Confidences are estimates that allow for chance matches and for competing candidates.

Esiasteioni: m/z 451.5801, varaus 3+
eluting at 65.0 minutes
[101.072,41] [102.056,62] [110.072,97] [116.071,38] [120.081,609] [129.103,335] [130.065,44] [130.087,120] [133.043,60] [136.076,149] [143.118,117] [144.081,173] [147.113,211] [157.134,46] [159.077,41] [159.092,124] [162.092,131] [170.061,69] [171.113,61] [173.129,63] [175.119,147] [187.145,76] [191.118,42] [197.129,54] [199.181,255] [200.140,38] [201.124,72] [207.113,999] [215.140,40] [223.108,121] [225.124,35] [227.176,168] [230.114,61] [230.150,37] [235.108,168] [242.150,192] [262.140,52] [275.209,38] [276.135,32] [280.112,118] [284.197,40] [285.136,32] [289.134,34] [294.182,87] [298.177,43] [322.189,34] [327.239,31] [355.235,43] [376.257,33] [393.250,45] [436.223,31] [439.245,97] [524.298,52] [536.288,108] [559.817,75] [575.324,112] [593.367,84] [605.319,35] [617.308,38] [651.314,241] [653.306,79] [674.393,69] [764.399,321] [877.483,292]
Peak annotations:
m/z 120.08: imm. F
m/z 129.10: y1-H2O
m/z 130.09: y1-NH3
m/z 133.04: imm. C(cam)
m/z 143.12: GI-CO internal
m/z 147.11: y1
m/z 171.11: GI internal
m/z 199.18: IL-CO internal
m/z 207.11: a2
m/z 227.18: IL internal
m/z 230.15: TK internal
m/z 235.11: b2
m/z 242.15: AGI internal
m/z 275.21: y2
m/z 276.14: FAG internal
m/z 284.20: GIL internal
m/z 355.24: AGIL internal
m/z 376.26: y3
m/z 439.25: y7++
m/z 524.30: y9++
m/z 536.29: y4
m/z 559.82: y10++
m/z 651.31: y5
m/z 764.40: y6
m/z 877.48: y7
Sequence: SFAGILLDC[+57.0215]TKK
P(correct): 0.99
PTMs: carbamidomethylation on C9
Molecular formula: C60H101N15O18S
Calculated monoisotopic mass: 1351.7170 Da
Bonds covered: 9 of 11
Protein's organism: Homo sapiens

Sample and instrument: Origin (species): Homo sapiens. Conditions of this sample: material: bladder tissue; method: LC-MS/MS, Q Exactive HF. For digestion, trypsin was used. Note that fragmentation was by HCD.